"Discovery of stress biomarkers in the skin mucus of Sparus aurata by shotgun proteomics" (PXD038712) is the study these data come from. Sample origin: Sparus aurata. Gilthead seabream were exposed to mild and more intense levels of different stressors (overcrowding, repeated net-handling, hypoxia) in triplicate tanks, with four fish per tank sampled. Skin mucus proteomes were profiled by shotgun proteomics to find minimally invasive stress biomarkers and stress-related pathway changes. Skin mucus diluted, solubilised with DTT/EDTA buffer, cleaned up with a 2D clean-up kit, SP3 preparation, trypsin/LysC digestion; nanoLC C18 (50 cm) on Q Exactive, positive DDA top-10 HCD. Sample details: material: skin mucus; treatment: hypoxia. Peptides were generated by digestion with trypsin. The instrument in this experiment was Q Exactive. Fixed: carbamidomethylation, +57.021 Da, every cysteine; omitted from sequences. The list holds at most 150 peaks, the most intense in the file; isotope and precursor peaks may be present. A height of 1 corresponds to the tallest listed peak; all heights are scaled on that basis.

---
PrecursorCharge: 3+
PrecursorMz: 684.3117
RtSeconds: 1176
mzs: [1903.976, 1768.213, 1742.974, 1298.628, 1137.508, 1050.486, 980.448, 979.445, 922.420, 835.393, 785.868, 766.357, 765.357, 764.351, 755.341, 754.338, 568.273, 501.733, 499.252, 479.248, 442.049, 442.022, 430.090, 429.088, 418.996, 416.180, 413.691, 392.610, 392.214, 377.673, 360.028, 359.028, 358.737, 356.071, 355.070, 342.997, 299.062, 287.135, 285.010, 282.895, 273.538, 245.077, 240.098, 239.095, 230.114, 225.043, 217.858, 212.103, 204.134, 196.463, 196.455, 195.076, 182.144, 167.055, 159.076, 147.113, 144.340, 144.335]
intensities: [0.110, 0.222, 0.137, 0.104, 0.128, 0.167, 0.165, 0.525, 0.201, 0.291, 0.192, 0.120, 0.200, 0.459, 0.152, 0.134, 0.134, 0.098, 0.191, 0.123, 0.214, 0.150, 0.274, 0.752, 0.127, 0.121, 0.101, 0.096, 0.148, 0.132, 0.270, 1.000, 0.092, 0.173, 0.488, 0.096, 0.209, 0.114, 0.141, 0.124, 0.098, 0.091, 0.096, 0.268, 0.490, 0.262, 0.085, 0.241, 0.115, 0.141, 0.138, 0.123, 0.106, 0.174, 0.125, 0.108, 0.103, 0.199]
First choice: TQGEPTGTAASAGSAGNNSTSGK (confidence 99%)
Mods: none
Precursor mass error: -3.2 ppm
Explained intensity: 35%
Cleavages seen: 13 of 22
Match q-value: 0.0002
Protein's organism: Sparus aurata
Neutral mass: 2049.913 Da
Residues whose order the peaks leave open: T1-Q2, P5-A10, G16-N18, T20-S21
Assigned peaks: y_1 = 147.113; y_2 = 204.134; b_2-H2O = 212.103; b_2 = 230.114; b_3 = 287.135; y_4 = 392.214; b_4 = 416.180; y_5 = 479.248; int PTGTAA = 499.252; b_8-H2O = 754.338; y_8 = 764.351; y_8 isotope = 765.357; y_8 2nd isotope = 766.357; y_9 = 835.393; y_10 = 922.420; y_11 = 979.445; y_11 isotope = 980.448; y_12 = 1050.486; y_13 = 1137.508